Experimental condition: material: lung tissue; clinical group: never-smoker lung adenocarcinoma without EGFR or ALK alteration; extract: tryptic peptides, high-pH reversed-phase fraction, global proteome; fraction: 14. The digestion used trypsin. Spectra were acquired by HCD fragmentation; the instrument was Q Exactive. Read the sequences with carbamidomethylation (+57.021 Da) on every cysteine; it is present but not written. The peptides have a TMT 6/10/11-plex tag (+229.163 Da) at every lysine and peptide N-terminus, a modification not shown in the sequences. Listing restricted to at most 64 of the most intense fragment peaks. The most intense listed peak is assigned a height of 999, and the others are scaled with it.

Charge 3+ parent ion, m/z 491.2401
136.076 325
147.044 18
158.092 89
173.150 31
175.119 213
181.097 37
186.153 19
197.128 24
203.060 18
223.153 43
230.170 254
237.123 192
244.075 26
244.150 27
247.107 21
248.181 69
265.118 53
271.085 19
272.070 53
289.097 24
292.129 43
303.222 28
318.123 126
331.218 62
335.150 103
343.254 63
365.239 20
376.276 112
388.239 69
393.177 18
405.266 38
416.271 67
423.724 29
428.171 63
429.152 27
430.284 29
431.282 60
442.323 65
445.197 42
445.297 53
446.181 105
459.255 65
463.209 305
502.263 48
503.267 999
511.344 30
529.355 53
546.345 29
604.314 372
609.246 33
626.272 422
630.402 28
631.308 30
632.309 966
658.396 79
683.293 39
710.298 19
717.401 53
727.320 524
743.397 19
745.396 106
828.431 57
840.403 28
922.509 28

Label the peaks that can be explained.
175.119 (y1 +R), 335.150 (y2 +C), 463.209 (y3 +Q), 626.272 (y4 +Y), 727.320 (y5 +T), 840.403 (y6 +I), 331.218 (b1 +T), 388.239 (b2 +G), 503.267 (b3 +D), 632.309 (b4 +E), 745.396 (b5 +I), 158.092 (y1-17), 318.123 (y2-17), 445.197 (y3-18), 446.181 (y3-17), 609.246 (y4-17), 710.298 (y5-17), 828.431 (b6-18), 303.222 (a1), 604.314 (a4), 717.401 (a5), 237.123 (int(TY-28)), 247.107 (int(TY-18)), 265.118 (int(TY)), 289.097 (int(QC)), 292.129 (int(YQ)), 393.177 (int(TYQ)), 136.076 (immonium Y), 230.170 (intact tag)

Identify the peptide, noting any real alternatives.
TGDEITYQCR
Chance of being right: 0.99

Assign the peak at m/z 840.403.
m/z 840.403 is labelled y6, which refers to the last 6 residues (ITYQCR), charge 1+.

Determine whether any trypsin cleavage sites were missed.
The peptide contains none.

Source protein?
Complement factor H (CFH, P08603), residues 286 to 295.